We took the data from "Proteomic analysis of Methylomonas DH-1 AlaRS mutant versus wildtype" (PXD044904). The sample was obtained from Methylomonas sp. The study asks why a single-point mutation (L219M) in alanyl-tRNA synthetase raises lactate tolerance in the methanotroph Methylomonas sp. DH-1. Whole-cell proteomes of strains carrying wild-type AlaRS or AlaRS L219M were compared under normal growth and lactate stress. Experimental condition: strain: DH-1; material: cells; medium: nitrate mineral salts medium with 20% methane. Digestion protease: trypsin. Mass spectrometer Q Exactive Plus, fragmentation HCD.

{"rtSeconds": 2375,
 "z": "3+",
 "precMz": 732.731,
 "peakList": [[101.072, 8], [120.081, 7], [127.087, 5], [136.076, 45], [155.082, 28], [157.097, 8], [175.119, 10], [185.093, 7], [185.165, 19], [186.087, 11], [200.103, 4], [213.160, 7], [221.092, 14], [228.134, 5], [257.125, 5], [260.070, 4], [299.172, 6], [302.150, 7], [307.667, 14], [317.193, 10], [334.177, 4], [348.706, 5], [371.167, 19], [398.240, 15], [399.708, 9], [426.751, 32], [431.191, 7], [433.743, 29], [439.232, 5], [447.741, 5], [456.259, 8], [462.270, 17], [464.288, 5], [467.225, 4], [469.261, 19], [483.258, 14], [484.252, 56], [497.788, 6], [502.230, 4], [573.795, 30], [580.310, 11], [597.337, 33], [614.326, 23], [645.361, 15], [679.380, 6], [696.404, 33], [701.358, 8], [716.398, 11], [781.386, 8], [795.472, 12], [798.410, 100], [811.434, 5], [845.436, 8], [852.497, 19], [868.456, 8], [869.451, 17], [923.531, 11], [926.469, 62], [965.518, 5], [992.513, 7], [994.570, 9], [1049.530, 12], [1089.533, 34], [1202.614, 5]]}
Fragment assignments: {"175.12": "y1", "317.19": "y3", "614.33": "y6", "307.67": "y6²⁺", "701.36": "y7", "798.41": "y8", "399.71": "y8²⁺", "869.45": "y9", "926.47": "y10", "1089.53": "y11", "1202.61": "y12", "186.09": "b2", "257.13": "b3", "371.17": "b4", "484.25": "b5", "597.34": "b6", "696.40": "b7", "795.47": "b8", "852.50": "b9", "923.53": "b10", "994.57": "b11", "781.39": "y8-NH3", "467.23": "b5-NH3", "580.31": "b6-NH3", "679.38": "b7-NH3", "101.07": "a1", "456.26": "a5", "157.10": "int(VG)", "185.09": "int(PS)", "185.17": "int(IV-CO)", "200.10": "int(GAA)", "213.16": "int(IV)", "221.09": "int(YG)", "228.13": "int(NI)", "299.17": "int(ANI)", "334.18": "int(IYG)", "136.08": "immonium Y"}
Candidates, best first:
1. [+57.0215]-AGANIIVVGAAIYGAPSPAEAAR (40%)
2. something unlisted (60%)